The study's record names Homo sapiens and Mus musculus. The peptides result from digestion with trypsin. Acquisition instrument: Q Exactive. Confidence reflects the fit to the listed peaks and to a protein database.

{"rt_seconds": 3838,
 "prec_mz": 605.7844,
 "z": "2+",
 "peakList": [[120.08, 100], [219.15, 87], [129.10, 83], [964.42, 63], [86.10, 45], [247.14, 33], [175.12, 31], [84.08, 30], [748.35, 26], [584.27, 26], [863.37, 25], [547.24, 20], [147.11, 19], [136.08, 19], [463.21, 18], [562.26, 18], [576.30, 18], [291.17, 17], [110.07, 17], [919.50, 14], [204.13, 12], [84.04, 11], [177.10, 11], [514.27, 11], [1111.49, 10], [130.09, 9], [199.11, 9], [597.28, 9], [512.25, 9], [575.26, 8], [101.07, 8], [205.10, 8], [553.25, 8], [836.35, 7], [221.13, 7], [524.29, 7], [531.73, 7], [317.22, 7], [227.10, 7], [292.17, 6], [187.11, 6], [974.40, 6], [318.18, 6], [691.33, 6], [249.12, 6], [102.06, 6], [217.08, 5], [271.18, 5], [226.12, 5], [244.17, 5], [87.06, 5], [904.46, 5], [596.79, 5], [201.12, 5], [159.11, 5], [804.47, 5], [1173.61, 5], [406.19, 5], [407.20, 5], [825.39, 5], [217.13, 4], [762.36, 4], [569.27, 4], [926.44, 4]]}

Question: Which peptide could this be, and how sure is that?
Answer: VFTDGDLGDSGK - firm

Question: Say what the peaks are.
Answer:
120.08: imm(F)
219.15: a(2)
129.10: y(1)-18
964.42: y(10)
86.10: imm(L/I)
247.14: b(2)
84.08: imm(K-17)
748.35: b(7)
863.37: y(9)
547.24: y(11)-18^2+
147.11: y(1)
463.21: b(4)
576.30: y(6)
291.17: y(3)
204.13: y(2)
1111.49: y(11)
130.09: y(1)-17
221.13: int(FT-28)
187.11: y(2)-17
691.33: y(7)
249.12: int(FT)
217.08: int(TD)
406.19: y(4)

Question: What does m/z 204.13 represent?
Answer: That's y(2) at m/z 204.13, in other words the last 2 residues (GK), charge 1+.

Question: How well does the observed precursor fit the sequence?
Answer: The calculated m/z comes out at 605.7829, for an error of +2.4 ppm.